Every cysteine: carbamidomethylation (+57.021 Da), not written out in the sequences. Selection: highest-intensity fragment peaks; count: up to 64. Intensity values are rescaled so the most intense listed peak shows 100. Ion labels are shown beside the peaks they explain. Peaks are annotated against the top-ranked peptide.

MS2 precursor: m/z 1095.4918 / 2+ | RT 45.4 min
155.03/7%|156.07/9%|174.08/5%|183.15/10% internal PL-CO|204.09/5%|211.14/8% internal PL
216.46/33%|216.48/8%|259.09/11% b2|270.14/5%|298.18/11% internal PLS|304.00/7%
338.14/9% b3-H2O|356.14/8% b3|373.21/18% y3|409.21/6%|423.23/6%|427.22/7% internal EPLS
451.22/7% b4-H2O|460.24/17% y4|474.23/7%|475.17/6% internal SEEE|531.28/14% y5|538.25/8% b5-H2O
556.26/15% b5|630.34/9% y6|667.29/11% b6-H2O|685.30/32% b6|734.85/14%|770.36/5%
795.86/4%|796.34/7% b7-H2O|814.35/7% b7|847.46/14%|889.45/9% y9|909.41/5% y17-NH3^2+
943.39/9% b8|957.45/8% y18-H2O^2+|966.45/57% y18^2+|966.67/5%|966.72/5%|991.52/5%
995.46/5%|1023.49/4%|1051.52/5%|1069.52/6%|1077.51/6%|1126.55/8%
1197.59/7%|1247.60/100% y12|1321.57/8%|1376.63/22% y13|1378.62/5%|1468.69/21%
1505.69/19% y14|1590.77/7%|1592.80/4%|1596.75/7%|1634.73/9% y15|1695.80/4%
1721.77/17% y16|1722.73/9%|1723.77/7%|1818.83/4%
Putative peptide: EEPLSEEEPCTSTAVASPEK
Probability: 0.99
Chemical formula: C90H144N22O39S
Calculated mass: 2188.9682 Da
Intensity explained: 64%
Backbone bonds with an ion: 12 of 19
Species: Bos taurus
Neutral mass: 2188.969 Da
Order not shown by the fragments: P9-T11, S12-A14, P18-K20

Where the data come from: The sample comes from Bos taurus. Recorded for this sample: material: testes parenchyma. Proteolytic enzyme: trypsin. These are HCD spectra acquired on Q Exactive.